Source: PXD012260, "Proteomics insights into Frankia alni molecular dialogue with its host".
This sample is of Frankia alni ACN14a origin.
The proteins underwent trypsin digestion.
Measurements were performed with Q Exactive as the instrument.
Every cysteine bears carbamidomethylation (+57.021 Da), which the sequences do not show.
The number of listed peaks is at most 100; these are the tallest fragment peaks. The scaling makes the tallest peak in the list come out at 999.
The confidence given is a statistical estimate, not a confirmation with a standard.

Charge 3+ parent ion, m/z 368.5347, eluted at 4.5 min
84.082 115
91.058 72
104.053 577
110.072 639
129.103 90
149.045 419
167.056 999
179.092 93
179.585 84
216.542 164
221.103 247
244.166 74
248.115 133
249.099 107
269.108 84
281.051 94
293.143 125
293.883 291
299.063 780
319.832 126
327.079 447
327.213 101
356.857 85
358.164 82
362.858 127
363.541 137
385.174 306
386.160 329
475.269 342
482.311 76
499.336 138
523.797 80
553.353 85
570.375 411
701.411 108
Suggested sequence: QHHMAVRPK
Conf.: 99%
PTMs: none
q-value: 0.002
From protein: Amidohydrolase-related domain-containing protein (FRAAL4879, Q0RG69)
Protein positions: 282-290
Taxon: Frankia alni
Measured neutral mass: 1102.582 Da
Order not shown by the fragments: Q1-H3, V6-R7, P8-K9
Fragment ions:
ion	m/z
imm(H)	110.072
imm(M)	104.053
y5	570.375
b3-NH3	386.160
b3-H2O	385.174
y4	499.336
b2-H2O	248.115
precursor-NH3+++	362.858
imm(K-NH3)	84.082
y6	701.411
b2-NH3	249.099
internal-AVR	327.213
y1-H2O	129.103
y5-NH3	553.353
y4-NH3	482.311
y2	244.166